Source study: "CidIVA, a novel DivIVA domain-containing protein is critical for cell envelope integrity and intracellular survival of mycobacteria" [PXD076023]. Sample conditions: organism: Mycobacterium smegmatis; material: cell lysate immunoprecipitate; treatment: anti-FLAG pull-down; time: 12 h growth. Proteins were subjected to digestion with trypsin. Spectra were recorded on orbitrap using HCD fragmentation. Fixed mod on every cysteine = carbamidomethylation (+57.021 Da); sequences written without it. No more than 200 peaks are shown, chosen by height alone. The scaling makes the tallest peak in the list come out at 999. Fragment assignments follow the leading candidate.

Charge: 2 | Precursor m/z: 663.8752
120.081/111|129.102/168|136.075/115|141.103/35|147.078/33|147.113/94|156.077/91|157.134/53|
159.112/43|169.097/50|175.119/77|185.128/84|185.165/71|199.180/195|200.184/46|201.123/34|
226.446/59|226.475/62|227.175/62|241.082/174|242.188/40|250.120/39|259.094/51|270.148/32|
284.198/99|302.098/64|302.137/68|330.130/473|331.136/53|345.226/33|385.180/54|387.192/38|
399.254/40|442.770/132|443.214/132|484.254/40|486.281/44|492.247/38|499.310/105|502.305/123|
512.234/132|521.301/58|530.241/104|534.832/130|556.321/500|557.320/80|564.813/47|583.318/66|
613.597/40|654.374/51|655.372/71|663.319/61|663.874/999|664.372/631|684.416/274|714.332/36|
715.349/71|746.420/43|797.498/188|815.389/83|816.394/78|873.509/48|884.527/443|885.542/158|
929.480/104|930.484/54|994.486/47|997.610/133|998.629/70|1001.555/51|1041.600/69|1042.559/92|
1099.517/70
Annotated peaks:
175.119  y1 +R
345.226  y3 +LG
556.321  y5 +PN
684.416  y6 +K
797.498  y7 +L
399.254  y7^2
884.527  y8 +S
442.770  y8^2
997.610  y9 +L
499.310  y9^2
534.832  y10^2 +A
259.094  b2 +(+42.01)-TD
330.130  b3 +A
443.214  b4 +L
530.241  b5 +S
241.082  b2-H2O
512.234  b5-H2O
302.137  a3
663.874  precursor^2
157.134  internal AL-CO
185.128  internal AL
201.123  internal LS
242.188  internal LK
331.136  b3 isotope
557.320  y5 isotope
664.372  precursor^2 isotope
Sequences that fit: {"(+42.01)-TDALSLKPNLGR": "99%"}
Calculated monoisotopic mass: 1325.7303 Da | Intensity explained: 61% | Backbone bonds with an ion: 8 of 11 | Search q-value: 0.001 | Observed mass: 1325.736 Da | Residues the ladder does not order: T1-D2, P8-N9, L10-G11